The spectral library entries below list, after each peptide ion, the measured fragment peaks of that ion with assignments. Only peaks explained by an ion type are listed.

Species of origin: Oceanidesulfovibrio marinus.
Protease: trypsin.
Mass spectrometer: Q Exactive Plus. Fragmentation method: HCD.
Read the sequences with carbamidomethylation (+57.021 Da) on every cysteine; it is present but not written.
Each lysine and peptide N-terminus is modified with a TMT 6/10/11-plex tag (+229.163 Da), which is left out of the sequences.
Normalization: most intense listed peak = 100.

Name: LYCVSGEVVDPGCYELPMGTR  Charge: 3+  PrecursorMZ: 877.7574
102.06 15 E immonium
133.04 12 C(cam) immonium
136.08 11 Y immonium
145.06 7 internal SG
155.08 9 internal PG
175.12 19 y1
187.07 24 internal GE
230.17 25 whole tag
274.10 25 internal SGE
314.17 11 internal VVD
315.11 29 internal PGC
333.19 12 y3
343.25 13 b1
387.17 7 internal PMGT
506.32 12 b2
544.25 6 y5-NH3
561.28 100 y5
607.22 14 internal PGCYE
640.79 51 y11++
666.35 23 b3
674.36 30 y6
720.30 8 internal PGCYEL
765.42 43 b4
803.41 19 y7
852.45 23 b5
909.47 19 b6
966.47 28 y8
1010.52 7 a7
1038.51 83 b7
1126.50 11 y9
1137.58 35 b8
1183.52 18 y10
1236.65 19 b9
1280.58 78 y11
1351.68 40 b10
1395.60 14 y12
How sure: high

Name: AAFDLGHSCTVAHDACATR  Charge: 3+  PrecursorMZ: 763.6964
110.07 100 H immonium
175.12 24 y1
230.17 23 whole tag
301.21 13 b1
347.20 7 y3
372.24 8 b2
415.68 15 y7++
451.20 7 y8++
471.26 50 b7++
505.77 10 b8-H2O++
507.23 5 y4
514.77 45 b8++
519.31 6 b3
578.27 55 y5
585.78 16 b9-H2O++
594.79 19 b9++
634.34 77 b4
636.30 40 b10-H2O++
645.31 22 b10++
674.79 20 y12++
685.84 21 b11-H2O++
693.30 35 y6
694.84 11 b11++
730.36 18 b12++
734.32 5 y13-H2O++
743.32 11 y13++
747.42 14 b5
757.69 43 parent-H2O+++
771.83 6 y14++
804.44 71 b6
819.37 5 y15-H2O++
828.37 19 y15++
830.36 47 y7
856.40 15 b14++
901.39 66 y8
913.51 8 a7
941.50 12 b7
1000.46 22 y9
1101.51 22 y10
1261.54 20 y11
1348.57 26 y12
How sure: high

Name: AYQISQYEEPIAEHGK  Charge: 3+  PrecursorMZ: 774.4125
101.07 7 Q immonium
102.06 9 E immonium
110.07 29 H immonium
136.08 55 Y immonium
183.15 28 internal PI-CO
211.14 18 internal PI
216.10 12 internal SQ
230.17 29 whole tag
259.09 9 internal EE
282.18 15 internal PIA
285.68 61 y3++
293.11 22 internal YE
301.21 12 b1
341.20 10 y4-H2O++
350.20 10 y4++
376.28 22 y1
385.72 40 y5++
411.22 12 internal EPIA
422.15 14 internal YEE
433.30 98 y2
464.27 10 b2
490.79 100 y7++
546.31 18 y8-H2O++
548.28 6 internal PIAEH
555.31 9 y8++
570.36 64 y3
592.33 40 b3
681.39 6 y4-H2O
699.40 34 y4
705.41 44 b4
768.41 9 parent-H2O+++
768.74 15 parent-NH3+++
770.44 42 y5
792.44 21 b5
883.52 11 y6
902.49 11 b6-H2O
920.50 52 b6
980.57 53 y7
1083.56 21 b7
1109.62 8 y8
1212.61 24 b8
1238.66 6 y9
1341.65 49 b9
How sure: high

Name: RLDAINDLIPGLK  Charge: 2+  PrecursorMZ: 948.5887
230.17 26 whole tag
376.28 36 y1
386.27 6 b1
489.36 4 y2
514.29 3 b7++
546.38 3 y3
570.83 2 b8++
614.38 30 b3
627.37 3 b9++
643.43 100 y4
756.52 6 y5
869.60 25 y6
912.55 2 b6
939.58 7 parent-H2O++
940.08 33 parent-NH3++
1010.55 3 b7-NH3
1027.57 33 b7
1140.66 6 b8
1225.75 7 a9
1236.72 4 b9-NH3
1253.74 30 b9
1282.79 9 y10
1520.91 3 b12
1521.91 4 b12 13C
How sure: high